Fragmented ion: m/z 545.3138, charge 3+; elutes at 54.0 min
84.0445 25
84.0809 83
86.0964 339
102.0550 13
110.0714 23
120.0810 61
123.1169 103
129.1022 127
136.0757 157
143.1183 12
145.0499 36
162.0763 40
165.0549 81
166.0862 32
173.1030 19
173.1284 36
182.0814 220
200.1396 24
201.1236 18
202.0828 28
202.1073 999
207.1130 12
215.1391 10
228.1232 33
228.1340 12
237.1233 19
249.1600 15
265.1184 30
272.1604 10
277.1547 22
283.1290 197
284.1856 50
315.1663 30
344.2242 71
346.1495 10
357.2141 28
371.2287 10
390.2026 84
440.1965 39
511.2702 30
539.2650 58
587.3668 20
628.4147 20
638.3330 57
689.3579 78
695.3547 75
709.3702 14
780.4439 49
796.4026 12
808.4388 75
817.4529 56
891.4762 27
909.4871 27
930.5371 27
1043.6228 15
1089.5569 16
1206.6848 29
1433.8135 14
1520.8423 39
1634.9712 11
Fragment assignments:
* 689.3579 = y7
* 817.4529 = y8
* 930.5371 = y9
* 1043.6228 = y10
* 1206.6848 = y11
* 1433.8135 = y13
* 1520.8423 = y14
* 201.1236 = b2
* 315.1663 = b3
* 173.1284 = a2
* 272.1604 = SAL internal
* 84.0445 = Imm-E-H2O
* 84.0809 = Imm-K-NH3
* 86.0964 = Imm-L/I
* 102.0550 = Imm-E
* 136.0757 = Imm-Y
Proposed peptides:
* ISNIYLIKGSALRGE, 0.99
Mods: none
Molecular formula: C73H124N20O22
Monoisotopic mass: 1632.9199 Da
Matched intensity: 25%
Cleavages seen: 8 of 14
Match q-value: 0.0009
Protein's organism: Homo sapiens
Order not shown by the fragments: G9-E15

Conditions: Organisms in this study: Homo sapiens and Human immunodeficiency virus 1. Recorded for this sample: strain: CD4.221-C*12:02; material: B lymphoblastoid cells; treatment: HIV-1 NL4-3 PolV472A infection; genotype: virus Pol V472A mutant; time: 3 days post infection; extract: HLA class I peptides (W6/32 immunoprecipitation); fraction: even fraction pool. Enzyme: none (no digestion step). Recorded on Q Exactive HF.